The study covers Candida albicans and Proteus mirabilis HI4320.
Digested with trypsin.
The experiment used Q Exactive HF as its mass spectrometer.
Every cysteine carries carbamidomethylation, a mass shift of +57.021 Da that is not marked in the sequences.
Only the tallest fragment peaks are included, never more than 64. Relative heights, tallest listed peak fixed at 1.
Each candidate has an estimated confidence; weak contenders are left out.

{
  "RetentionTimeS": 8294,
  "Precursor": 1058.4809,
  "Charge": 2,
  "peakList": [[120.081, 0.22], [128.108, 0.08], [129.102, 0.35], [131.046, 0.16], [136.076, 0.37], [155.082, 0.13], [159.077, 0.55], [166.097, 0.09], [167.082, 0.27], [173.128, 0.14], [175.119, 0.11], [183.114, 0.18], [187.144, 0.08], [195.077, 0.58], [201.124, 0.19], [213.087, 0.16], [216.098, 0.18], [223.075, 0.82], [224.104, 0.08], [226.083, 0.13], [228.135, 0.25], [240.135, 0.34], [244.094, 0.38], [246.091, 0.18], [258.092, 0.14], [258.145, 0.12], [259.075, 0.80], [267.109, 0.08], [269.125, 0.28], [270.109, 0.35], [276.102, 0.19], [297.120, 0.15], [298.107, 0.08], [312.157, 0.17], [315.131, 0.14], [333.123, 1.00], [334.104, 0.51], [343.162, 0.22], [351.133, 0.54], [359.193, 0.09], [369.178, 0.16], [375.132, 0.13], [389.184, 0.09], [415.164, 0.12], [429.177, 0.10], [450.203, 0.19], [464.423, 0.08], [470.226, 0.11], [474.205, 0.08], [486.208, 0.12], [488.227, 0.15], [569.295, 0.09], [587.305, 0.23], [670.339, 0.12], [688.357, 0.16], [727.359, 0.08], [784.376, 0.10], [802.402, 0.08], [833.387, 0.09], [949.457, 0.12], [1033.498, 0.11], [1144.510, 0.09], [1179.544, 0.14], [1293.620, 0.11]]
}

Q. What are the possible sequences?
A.
1. VTEKETNFTELMNEVQM(+15.99)G - very high, 99%

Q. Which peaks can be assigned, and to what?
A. 120.081 = immonium F | 159.077 = y2-CH4SO+ | 173.128 = a2+ | 183.114 = b2-H2O+ | 201.124 = b2+ | 223.075 = y2+ | 312.157 = b3-H2O+ | 333.123 = y3-H2O+ | 334.104 = y3-NH3+ | 343.162 = int(NEV) | 351.133 = y3+ | 359.193 = int(TEK) | 375.132 = int(MNE) | 450.203 = y4+ | 474.205 = int(MNEV) | 569.295 = b5-H2O+ | 587.305 = b5+ | 670.339 = b6-H2O+ | 688.357 = b6+ | 784.376 = b7-H2O+ | 802.402 = b7+ | 949.457 = b8+ | 1033.498 = b9-NH3+ | 1179.544 = b10+

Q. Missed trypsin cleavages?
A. No cut occurred after K4, so the count is 1.

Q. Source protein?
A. Trigger factor (tig, B4EU52, Proteus mirabilis), residues 417 to 434.

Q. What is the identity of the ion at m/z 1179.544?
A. The peak at m/z 1179.544 comes from b10+, that is, the first 10 residues (VTEKETNFTE), charge 1+.